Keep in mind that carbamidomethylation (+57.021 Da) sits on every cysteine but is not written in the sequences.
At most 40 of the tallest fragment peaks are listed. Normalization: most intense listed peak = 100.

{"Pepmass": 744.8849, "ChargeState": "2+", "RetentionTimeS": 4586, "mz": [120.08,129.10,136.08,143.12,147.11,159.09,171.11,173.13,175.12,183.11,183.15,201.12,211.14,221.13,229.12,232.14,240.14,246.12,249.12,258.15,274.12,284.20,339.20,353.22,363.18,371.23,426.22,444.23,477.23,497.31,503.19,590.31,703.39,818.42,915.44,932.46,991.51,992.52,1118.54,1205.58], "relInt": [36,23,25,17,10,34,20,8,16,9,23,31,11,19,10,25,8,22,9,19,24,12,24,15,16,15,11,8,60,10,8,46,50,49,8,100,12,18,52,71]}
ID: LGISWNDLINMGR
Assignment confidence: confident
Other contenders: -
Modifications: none
Molecular formula: C65H105N19O19S
Theoretical neutral mass: 1487.7555 Da
Neutral mass: 1487.755 Da
Residues whose order the peaks leave open: L1-G2
Assigned peaks: {"143.12": "a2", "159.09": "imm W", "171.11": "b2", "173.13": "int(IS-CO)", "175.12": "y1", "183.11": "int(IS-H2O)", "201.12": "int(IS)", "229.12": "int(DL)", "232.14": "y2", "240.14": "int(GIS-H2O)", "246.12": "int(SW-CO)", "258.15": "int(GIS)", "274.12": "int(SW)", "284.20": "b3", "353.22": "b4-H2O", "363.18": "y3", "371.23": "b4", "444.23": "int(GISW)", "477.23": "y4", "503.19": "int(SWND)", "590.31": "y5", "703.39": "y6", "818.42": "y7", "915.44": "y8-NH3", "932.46": "y8", "1118.54": "y9", "1205.58": "y10"}

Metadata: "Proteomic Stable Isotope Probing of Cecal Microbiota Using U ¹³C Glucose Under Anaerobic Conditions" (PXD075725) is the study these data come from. Sample details: organism: mouse cecal microbiota; treatment: 100% U-13C glucose labelling; medium: deoxygenated M9 medium with 0.3 g/L sodium thioglycolate; setting: anaerobic incubation. The proteins underwent trypsin digestion. Spectra from Orbitrap Fusion Lumos, fragmentation method HCD.